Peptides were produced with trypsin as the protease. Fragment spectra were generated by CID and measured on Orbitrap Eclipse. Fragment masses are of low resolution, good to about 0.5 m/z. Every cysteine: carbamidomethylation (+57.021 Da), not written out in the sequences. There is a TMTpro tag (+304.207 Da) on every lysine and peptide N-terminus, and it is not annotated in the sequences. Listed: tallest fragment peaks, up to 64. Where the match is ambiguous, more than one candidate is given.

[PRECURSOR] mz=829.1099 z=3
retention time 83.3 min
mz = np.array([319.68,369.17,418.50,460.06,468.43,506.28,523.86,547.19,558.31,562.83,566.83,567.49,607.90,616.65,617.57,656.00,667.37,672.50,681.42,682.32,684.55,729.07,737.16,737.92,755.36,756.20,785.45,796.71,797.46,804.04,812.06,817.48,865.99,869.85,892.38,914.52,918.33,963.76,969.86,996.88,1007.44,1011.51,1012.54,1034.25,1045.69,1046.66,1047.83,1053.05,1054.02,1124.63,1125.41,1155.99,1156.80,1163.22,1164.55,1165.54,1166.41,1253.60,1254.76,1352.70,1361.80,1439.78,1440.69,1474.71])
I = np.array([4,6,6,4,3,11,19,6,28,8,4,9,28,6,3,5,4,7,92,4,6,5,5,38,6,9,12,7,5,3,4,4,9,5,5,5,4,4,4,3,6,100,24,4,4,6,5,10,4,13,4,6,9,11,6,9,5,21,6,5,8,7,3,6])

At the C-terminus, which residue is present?
R (arginine).

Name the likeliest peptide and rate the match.
LHTVYQSVELPETHQMLR
Assignment confidence: 99%

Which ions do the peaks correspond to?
[(506.28, "y8^2"), (523.86, "b6^2"), (558.31, "b7-H2O^2"), (562.83, "y9^2"), (567.49, "b7^2"), (607.90, "b8-H2O^2"), (667.37, "y5-NH3"), (681.42, "b9^2"), (737.92, "b10^2"), (785.45, "y6"), (865.99, "y14^2"), (914.52, "y7"), (1011.51, "y8"), (1012.54, "y8 iso1"), (1034.25, "b15^2"), (1046.66, "b6"), (1047.83, "b6 iso1"), (1124.63, "y9"), (1253.60, "y10"), (1254.76, "y10 iso1"), (1352.70, "y11"), (1361.80, "b9"), (1439.78, "y12"), (1440.69, "y12 iso1")]

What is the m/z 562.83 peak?
Ion y9^2 is the peak at m/z 562.83: the last 9 residues (LPETHQMLR), charge 2+.

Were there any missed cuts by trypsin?
Missed sites: 0.

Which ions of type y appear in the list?
y6, y7, y8, y9, y10, y11, y12 and y14.